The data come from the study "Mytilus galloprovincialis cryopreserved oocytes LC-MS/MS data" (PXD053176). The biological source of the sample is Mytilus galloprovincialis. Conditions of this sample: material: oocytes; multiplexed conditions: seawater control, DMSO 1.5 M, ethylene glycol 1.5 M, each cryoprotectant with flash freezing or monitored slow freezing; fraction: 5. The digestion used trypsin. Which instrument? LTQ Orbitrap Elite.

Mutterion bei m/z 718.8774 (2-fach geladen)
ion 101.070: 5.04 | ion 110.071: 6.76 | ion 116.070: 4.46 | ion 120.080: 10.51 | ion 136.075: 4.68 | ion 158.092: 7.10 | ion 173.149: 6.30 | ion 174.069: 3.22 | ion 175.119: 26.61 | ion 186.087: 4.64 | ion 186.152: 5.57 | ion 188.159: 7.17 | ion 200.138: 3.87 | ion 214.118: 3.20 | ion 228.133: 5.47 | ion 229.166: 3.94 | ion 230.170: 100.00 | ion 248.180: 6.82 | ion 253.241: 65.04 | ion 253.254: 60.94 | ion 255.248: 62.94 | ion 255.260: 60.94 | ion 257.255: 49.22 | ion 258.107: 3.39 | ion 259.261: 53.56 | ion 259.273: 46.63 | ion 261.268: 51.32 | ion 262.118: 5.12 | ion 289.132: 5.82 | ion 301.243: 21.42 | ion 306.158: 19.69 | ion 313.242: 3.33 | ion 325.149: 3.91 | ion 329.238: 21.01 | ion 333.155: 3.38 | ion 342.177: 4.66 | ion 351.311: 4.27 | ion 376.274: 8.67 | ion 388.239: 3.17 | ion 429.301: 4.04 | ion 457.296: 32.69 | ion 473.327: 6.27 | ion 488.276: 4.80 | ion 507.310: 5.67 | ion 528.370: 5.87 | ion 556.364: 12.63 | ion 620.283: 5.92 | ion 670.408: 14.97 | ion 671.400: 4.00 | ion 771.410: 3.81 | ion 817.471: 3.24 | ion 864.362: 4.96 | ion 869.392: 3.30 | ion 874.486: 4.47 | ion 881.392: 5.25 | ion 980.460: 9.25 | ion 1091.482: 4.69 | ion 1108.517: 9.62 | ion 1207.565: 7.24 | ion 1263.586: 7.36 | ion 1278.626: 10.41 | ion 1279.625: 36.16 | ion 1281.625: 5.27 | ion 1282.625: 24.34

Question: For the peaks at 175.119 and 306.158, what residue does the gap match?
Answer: Gap 131.039: methionine (M), residue mass 131.040.

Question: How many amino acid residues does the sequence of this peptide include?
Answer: 10 residues.

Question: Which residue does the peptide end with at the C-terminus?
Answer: R, arginine.

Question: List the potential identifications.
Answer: (tmt)-VQVNFGQEMR
Confidence in the match: near certain

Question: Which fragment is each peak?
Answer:
- immonium Q, 101.070
- immonium F, 120.080
- y1-NH3+, 158.092
- y1+, 175.119
- cleaved tag, 230.170
- y2-NH3+, 289.132
- a1+, 301.243
- y2+, 306.158
- b1+, 329.238
- FGQ internal, 333.155
- QVN internal, 342.177
- a2+, 429.301
- b2+, 457.296
- a3+, 528.370
- b3+, 556.364
- y5+, 620.283
- b4+, 670.408
- b5+, 817.471
- y7-NH3+, 864.362
- y7+, 881.392
- y8+, 980.460
- y9-NH3+, 1091.482
- y9+, 1108.517